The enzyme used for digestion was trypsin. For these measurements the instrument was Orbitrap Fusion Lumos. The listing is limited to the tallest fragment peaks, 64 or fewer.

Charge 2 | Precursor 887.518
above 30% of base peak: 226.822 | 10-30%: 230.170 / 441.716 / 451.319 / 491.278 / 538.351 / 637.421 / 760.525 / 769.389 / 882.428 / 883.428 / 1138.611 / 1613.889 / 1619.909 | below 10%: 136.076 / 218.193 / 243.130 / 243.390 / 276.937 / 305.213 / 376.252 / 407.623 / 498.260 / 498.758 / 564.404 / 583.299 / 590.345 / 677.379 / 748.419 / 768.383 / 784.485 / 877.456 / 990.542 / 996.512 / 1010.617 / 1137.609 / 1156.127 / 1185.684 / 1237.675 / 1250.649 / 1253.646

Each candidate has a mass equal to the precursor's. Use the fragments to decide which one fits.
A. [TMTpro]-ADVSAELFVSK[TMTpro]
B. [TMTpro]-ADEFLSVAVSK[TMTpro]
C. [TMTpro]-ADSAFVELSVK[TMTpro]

A, namely [TMTpro]-ADVSAELFVSK[TMTpro].

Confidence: firm
Interpreted peaks: 305.213 = intact tag, 376.252 = b1, 451.319 = y1, 491.278 = b2, 538.351 = y2, 590.345 = b3, 637.421 = y3, 677.379 = b4, 748.419 = b5, 784.485 = y4, 877.456 = b6, 990.542 = b7, 1137.609 = b8